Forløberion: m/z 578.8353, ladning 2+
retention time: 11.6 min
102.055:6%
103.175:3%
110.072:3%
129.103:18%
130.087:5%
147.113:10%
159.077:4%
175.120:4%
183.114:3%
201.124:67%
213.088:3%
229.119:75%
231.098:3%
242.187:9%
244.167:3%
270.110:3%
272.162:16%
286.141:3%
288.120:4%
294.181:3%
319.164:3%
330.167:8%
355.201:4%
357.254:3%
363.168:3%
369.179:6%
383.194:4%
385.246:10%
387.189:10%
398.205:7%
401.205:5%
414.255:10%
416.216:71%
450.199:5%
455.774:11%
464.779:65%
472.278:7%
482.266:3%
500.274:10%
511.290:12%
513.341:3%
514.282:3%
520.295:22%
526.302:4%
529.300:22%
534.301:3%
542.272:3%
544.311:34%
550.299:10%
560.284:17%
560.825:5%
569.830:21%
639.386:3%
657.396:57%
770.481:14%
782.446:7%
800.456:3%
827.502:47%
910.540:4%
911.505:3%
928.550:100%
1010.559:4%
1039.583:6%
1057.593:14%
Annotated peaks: y1 (147.11) | y3 (319.16) | y4 (416.22) | y5 (544.31) | y6 (657.40) | y7 (770.48) | y8 (827.50) | y8^2 (414.26) | y9 (928.55) | y9^2 (464.78) | y10 (1057.59) | y10^2 (529.30) | b2 (229.12) | b3 (330.17) | b4 (387.19) | b5 (500.27) | b10 (1010.56) | y1-18 (129.10) | y1-17 (130.09) | y4-18 (398.21) | y5-18 (526.30) | y6-18 (639.39) | y9-18 (910.54) | y9-18^2 (455.77) | y10-18 (1039.58) | y10-18^2 (520.30) | b4-18 (369.18) | b5-18 (482.27) | a2 (201.12) | a5 (472.28) | p-18^2 (569.83) | internal TG (159.08) | internal ET-18 (213.09) | internal ET (231.10) | internal IK (242.19) | internal PGD (270.11) | internal TGI (272.16) | internal ETG (288.12) | internal TGII (385.25) | internal ETGI (401.21) | immonium E (102.06)
Likeliest peptide: VETGIIKPGDK - firm
Monoisotopic mass: 1155.6499 Da
Share of listed intensity explained: 88%
Bonds covered: 9 of 10
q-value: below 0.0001
Species: Methanococcus maripaludis
Precursor neutral mass: 1155.656 Da
Stretches of unproven order: G9-D10

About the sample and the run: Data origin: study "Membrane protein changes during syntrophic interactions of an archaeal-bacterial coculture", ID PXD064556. Species listed for the study: Nitratidesulfovibrio vulgaris str. Hildenborough and Methanococcus maripaludis S2. Recorded for this sample: material: whole cells; medium: CCMA medium, anaerobic, 37 °C; time: stationary phase. Protease used: trypsin. The mass spectrometer used was Orbitrap Exploris 480, with HCD as the fragmentation method.